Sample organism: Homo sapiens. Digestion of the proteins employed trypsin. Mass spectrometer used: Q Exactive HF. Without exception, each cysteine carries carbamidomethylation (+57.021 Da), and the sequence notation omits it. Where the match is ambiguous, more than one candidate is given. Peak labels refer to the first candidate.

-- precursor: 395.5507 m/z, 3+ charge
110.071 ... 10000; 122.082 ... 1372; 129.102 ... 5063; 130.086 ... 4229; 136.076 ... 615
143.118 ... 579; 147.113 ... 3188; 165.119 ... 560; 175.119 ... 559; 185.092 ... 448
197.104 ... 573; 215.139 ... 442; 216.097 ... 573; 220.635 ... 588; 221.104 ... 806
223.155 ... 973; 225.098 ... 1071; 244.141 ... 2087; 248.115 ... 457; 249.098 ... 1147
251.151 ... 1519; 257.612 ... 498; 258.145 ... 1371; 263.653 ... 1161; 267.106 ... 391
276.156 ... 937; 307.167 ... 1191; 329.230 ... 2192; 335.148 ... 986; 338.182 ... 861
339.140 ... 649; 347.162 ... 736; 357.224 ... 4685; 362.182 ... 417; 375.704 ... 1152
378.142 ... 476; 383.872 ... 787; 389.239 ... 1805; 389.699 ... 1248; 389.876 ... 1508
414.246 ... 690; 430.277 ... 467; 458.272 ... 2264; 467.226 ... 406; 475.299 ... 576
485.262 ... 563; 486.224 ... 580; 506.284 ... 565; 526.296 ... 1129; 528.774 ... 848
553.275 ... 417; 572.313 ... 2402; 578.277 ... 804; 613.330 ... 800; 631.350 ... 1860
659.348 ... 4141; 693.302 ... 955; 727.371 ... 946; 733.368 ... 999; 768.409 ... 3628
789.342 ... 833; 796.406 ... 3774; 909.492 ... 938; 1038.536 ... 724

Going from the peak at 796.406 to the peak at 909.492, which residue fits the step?
gap=113.086; residue=leucine or isoleucine (L/I); residue mass=113.084

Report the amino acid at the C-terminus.
K, that is, lysine.

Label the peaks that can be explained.
y1 +K 147.113, y2 +E 276.156, y3 +L 389.239, y4 +H 526.296, y4^2 263.653, y5 +S 613.330, y5^2 307.167, y6 +N 727.371, b2 +RS 244.141, b3 +L 357.224, b4 +T 458.272, b5 +N 572.313, b6 +S 659.348, b7 +H 796.406, b8 +L 909.492, b9 +E 1038.536, y1-H2O 129.102, y1-NH3 130.086, y2-H2O 258.145, b4-H2O^2 220.635, b7-H2O^2 389.699, a3 329.230, a4 430.277, a6 631.350, a7 768.409, prec-NH3^3 389.876, int. SH-CO 197.104, int. LT 215.139, int. TN 216.097, int. HL-CO 223.155, int. SH 225.098, int. HL 251.151, int. SHL 338.182, int. NSH 339.140, int. SHLE 467.226, imm H 110.071

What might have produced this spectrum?
RSLTNSHLEK (confidence 99%)

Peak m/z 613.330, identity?
m/z 613.330 is identified as y5, representing the last 5 residues (SHLEK), charge 1+.

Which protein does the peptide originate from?
Sodium-coupled neutral amino acid symporter 1 (SLC38A1, Q9H2H9), residues 51 to 60.

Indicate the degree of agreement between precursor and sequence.
Calc. m/z 395.5509, error -0.6 ppm.